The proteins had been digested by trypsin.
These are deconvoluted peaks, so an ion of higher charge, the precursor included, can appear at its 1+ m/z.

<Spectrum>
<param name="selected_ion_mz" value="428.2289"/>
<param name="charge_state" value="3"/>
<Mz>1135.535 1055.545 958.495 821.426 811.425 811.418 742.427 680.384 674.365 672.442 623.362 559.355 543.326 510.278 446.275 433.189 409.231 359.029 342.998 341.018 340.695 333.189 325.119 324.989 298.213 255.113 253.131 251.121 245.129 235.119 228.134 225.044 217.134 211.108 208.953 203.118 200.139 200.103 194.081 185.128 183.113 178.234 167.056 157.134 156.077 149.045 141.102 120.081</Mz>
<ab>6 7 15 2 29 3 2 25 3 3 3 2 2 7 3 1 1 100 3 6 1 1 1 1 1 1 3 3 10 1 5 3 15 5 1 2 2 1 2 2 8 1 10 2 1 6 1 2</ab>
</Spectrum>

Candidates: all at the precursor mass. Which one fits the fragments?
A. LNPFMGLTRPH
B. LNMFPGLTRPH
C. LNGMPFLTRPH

A - LNPFMGLTRPH.

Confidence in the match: 99%
Assigned peaks:
156.077,y(1)
253.131,y(2)
409.231,y(3)
510.278,y(4)
623.362,y(5)
680.384,y(6)
340.695,y(6)^2+
811.425,y(7)
958.495,y(8)
1055.545,y(9)
228.134,b(2)
235.119,y(2)-H2O
211.108,b(2)-NH3
200.139,a(2)
433.189,int. PFMG
120.081,F immonium